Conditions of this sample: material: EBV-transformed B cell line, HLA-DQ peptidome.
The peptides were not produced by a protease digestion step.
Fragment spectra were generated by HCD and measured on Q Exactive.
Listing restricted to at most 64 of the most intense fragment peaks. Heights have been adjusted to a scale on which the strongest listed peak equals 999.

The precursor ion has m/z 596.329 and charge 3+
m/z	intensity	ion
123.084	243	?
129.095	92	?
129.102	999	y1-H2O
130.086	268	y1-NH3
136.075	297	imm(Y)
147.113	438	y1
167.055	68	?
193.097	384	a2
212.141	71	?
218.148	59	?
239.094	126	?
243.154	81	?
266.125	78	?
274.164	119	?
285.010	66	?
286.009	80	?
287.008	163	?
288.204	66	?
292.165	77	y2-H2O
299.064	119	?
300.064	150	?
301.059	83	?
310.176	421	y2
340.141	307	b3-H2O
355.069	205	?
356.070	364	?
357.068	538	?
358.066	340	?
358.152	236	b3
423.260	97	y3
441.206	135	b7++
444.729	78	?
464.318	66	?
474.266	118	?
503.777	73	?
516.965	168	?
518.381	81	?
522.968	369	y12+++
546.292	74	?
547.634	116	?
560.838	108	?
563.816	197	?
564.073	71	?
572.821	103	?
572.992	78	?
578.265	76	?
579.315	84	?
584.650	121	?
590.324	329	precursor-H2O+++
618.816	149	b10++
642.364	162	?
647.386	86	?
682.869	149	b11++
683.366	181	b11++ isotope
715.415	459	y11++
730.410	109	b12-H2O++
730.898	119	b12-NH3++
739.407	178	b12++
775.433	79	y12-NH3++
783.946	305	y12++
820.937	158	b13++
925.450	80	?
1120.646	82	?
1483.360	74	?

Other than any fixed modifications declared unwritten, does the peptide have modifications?
Modifications to report: none.

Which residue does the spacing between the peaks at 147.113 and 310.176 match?
gap=163.063; residue=tyrosine (Y); residue mass=163.063

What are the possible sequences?
GYHHRTEINKKIYK
Confidence: almost certain, 99%